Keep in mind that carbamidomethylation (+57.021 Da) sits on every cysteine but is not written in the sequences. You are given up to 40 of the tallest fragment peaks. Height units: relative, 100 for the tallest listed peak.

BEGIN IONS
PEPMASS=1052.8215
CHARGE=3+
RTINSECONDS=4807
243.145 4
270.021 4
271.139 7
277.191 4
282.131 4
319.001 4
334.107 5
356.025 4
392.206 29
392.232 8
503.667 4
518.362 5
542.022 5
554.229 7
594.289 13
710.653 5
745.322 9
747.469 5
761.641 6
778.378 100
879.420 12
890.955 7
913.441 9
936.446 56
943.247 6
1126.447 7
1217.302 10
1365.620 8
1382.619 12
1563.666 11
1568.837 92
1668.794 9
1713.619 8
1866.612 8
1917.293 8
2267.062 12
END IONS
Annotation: 594.289 [y(5)]; 778.378 [y(7) +PS]; 879.420 [y(8) +T]; 936.446 [y(9) +G]; 1382.619 [y(13)]; 1365.620 [y(13)-NH3]; 243.145 [b(2)-H2O]; 913.441 [b(8)-H2O]; 271.139 [int. GGGV]; 334.107 [int. SMD]
Plausible peptides:
1. LFTGYSYVMGGGVDDLVSMDLGTPSSCLSK (weak)
Neutral mass: 3155.443 Da

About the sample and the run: This sample is of Schistosoma mansoni origin. Recorded for this sample: material: esophageal fragment; time: adult, 45 days after mouse infection. The peptides result from digestion with trypsin.